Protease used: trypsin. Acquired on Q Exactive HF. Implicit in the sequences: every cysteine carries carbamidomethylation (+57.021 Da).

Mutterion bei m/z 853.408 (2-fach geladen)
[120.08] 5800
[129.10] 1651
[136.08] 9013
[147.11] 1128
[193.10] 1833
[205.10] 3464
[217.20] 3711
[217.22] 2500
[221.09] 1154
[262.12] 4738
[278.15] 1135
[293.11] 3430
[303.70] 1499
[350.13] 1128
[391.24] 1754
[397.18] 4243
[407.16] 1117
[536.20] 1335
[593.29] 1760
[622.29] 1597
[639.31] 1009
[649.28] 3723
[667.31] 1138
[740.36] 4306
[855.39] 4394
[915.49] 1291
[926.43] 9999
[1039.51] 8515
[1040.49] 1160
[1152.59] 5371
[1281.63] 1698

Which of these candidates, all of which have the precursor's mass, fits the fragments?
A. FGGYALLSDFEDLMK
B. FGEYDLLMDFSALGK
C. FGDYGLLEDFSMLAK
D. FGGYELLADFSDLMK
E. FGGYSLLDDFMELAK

Candidate D, FGGYELLADFSDLMK. Ion matches (b and y): 6 for A, 2 for B, 2 for C, 13 for D and 4 for E.

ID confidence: 99%
Peak labels:
imm F	120.08
y1-H2O	129.10
imm Y	136.08
y1	147.11
int GY-CO	193.10
b2	205.10
int GY	221.09
b3	262.12
y2	278.15
int YE	293.11
int GYE	350.13
y3	391.24
int GGYE	407.16
y5	593.29
b6	667.31
y6	740.36
y7	855.39
y8	926.43
y9	1039.51
y10	1152.59
y11	1281.63